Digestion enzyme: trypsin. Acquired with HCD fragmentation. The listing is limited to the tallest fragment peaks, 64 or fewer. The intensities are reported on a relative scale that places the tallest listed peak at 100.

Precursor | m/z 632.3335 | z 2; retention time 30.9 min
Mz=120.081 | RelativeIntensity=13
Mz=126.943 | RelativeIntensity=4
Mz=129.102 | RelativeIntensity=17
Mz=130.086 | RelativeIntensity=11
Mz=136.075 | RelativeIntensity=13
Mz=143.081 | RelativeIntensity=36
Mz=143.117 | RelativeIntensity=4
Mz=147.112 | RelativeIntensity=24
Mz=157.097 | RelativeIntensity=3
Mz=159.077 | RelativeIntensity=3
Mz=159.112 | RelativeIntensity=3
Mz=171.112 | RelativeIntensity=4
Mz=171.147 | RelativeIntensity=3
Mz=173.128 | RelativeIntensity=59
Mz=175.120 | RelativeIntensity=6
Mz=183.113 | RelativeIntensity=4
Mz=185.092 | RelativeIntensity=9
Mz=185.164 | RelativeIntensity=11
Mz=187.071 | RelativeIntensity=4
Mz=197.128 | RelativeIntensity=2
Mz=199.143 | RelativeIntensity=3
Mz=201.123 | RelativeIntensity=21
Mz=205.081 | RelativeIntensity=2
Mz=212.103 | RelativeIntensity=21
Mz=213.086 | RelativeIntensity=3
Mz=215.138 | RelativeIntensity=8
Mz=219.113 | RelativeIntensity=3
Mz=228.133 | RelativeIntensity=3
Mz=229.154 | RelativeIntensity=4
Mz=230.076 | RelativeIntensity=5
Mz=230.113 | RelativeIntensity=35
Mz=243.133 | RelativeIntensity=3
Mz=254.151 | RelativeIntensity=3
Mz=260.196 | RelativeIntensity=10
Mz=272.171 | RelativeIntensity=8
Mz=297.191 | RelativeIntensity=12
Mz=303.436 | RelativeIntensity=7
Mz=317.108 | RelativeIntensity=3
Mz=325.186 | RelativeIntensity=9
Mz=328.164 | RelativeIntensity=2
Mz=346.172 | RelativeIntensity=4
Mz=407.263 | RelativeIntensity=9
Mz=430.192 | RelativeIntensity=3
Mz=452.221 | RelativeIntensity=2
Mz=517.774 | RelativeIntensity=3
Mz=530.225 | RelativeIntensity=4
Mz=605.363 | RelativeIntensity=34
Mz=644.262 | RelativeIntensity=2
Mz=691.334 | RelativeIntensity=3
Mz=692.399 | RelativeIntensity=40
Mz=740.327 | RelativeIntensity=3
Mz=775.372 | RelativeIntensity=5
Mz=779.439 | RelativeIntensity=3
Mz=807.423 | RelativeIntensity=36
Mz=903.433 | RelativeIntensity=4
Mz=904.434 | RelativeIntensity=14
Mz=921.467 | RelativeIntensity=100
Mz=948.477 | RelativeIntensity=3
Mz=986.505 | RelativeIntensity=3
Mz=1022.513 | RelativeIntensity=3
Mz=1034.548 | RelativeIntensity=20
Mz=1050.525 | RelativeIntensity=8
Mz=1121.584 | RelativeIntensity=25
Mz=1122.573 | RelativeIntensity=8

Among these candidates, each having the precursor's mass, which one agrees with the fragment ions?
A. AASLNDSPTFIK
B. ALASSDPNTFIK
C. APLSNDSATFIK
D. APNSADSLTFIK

Result: A, AASLNDSPTFIK. b and y ions matched to peaks: 12 for A, 4 for B, 3 for C and 3 for D.

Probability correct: 0.99
Peak assignments:
mz,ion
120.081,immonium F
129.102,y1-H2O+
130.086,y1-NH3+
143.081,b2+
147.112,y1+
157.097,internal SP-CO
159.077,internal AS
173.128,internal SL-CO
183.113,internal SL-H2O
185.092,internal SP
201.123,internal SL
212.103,b3-H2O+
228.133,internal LN
230.076,internal ND
230.113,b3+
260.196,y2+
317.108,internal NDS
325.186,b4-H2O+
407.263,y3+
430.192,internal SLND
517.774,y9++
605.363,y5+
692.399,y6+
807.423,y7+
904.434,y8-NH3+
921.467,y8+
1034.548,y9+
1121.584,y10+